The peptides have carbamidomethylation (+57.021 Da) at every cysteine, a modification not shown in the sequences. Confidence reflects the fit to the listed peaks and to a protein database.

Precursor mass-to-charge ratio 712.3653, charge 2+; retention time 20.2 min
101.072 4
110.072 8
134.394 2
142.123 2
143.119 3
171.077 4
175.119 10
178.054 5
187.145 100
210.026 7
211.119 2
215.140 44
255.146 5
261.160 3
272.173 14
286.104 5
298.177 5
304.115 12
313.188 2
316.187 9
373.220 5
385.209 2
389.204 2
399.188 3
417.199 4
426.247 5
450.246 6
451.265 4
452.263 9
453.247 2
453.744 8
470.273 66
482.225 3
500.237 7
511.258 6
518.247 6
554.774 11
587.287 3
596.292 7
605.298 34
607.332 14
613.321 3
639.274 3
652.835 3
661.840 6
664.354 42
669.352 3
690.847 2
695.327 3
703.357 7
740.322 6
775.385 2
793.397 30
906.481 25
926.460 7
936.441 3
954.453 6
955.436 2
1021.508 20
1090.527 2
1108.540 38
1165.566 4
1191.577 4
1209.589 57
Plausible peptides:
1. TLTSDLEGHPTPR (very strong)
Molecular formula: C60H98N18O22
Precursor mass error: +4.0 ppm
Bonds covered: 12 of 12
Species: Candidatus Nitrospira
Order not shown by the fragments: none
Ion assignments: 110.072 -> imm. H; 175.119 -> y1; 187.145 -> a2; 215.140 -> b2; 255.146 -> y2-NH3; 272.173 -> y2; 286.104 -> int(TSD-H2O); 298.177 -> b3-H2O; 304.115 -> int(TSD); 316.187 -> b3; 373.220 -> y3; 385.209 -> b4-H2O; 417.199 -> int(LTSD); 452.263 -> y4-H2O; 453.247 -> y4-NH3; 453.744 -> y8++; 470.273 -> y4; 500.237 -> b5-H2O; 511.258 -> y9++; 518.247 -> b5; 554.774 -> y10++; 596.292 -> y11-H2O++; 605.298 -> y11++; 607.332 -> y5; 613.321 -> b6-H2O; 652.835 -> y12-H2O++; 661.840 -> y12++; 664.354 -> y6; 703.357 -> prec-H2O++; 775.385 -> y7-H2O; 793.397 -> y7; 906.481 -> y8; 926.460 -> a9; 936.441 -> b9-H2O; 954.453 -> b9; 1021.508 -> y9; 1090.527 -> y10-H2O; 1108.540 -> y10; 1191.577 -> y11-H2O; 1209.589 -> y11

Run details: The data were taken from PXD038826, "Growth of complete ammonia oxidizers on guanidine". The analysed material came from Candidatus Nitrospira inopinata. Cells lysed in urea/thiourea, reduced with DTT, alkylated with iodoacetamide, trypsin digested, desalted on C18 ZipTips; nanoLC-MS on Q Exactive HF, Orbitrap MS 350-1550 m/z at 120,000 resolution. Proteolysis: trypsin. The instrument was Q Exactive HF, and the fragmentation method was HCD.